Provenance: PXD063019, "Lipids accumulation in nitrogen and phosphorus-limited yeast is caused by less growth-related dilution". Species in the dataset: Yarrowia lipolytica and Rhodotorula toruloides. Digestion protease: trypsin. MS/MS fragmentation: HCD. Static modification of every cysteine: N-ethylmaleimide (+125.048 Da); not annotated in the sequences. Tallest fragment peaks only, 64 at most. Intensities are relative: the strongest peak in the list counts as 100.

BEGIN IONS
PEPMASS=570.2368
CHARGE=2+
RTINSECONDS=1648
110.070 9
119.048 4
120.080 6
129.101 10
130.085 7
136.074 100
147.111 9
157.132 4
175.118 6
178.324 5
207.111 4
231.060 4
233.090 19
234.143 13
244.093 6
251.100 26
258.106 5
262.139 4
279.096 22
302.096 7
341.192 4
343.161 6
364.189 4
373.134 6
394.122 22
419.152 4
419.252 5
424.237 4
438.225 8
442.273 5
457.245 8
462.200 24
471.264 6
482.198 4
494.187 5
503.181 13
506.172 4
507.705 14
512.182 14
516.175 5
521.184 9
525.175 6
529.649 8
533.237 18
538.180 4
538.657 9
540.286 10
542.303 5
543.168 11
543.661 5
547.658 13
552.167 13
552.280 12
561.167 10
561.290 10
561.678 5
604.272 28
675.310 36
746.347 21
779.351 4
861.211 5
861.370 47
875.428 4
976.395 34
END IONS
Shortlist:
1) YDDAAAACSK 0.99
Elemental formula: C47H70N12O19S; Theoretical neutral mass: 1138.4601 Da; Mass error: -0.9 ppm; Matched intensity: 57%; Cleavages seen: 9 of 9
Peak identities: 129.101: y1-H2O, 130.085: y1-NH3, 136.074: immonium Y, 147.111: y1, 231.060: internal DD, 234.143: y2, 251.100: a2, 258.106: internal DAA, 279.096: b2, 302.096: internal DDA, 373.134: internal DDAA, 394.122: b3, 462.200: y3, 533.237: y4, 604.272: y5, 675.310: y6, 746.347: y7, 861.370: y8, 976.395: y9